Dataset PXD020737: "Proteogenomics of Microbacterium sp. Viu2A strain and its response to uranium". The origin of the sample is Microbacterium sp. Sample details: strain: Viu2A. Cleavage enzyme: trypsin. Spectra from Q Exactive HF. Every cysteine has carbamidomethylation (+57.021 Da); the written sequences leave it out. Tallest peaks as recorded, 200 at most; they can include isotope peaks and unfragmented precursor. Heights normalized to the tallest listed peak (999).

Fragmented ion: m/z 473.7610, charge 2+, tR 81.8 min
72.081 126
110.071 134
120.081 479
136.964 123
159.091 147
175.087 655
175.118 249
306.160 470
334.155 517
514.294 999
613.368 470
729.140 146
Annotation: 175.12 [y1 +R], 514.29 [y4 +PIE], 613.37 [y5 +V], 334.16 [b2 +FW], 306.16 [a2], 72.08 [V immonium], 120.08 [F immonium], 159.09 [W immonium]
Putative peptide: FWVPIER
Confidence: 0.99
Elemental formula: C47H67N11O10 | Calculated mass: 945.5072 Da | Error: +0.2 ppm | Intensity explained: 77% | Cleavages seen: 3 of 6 | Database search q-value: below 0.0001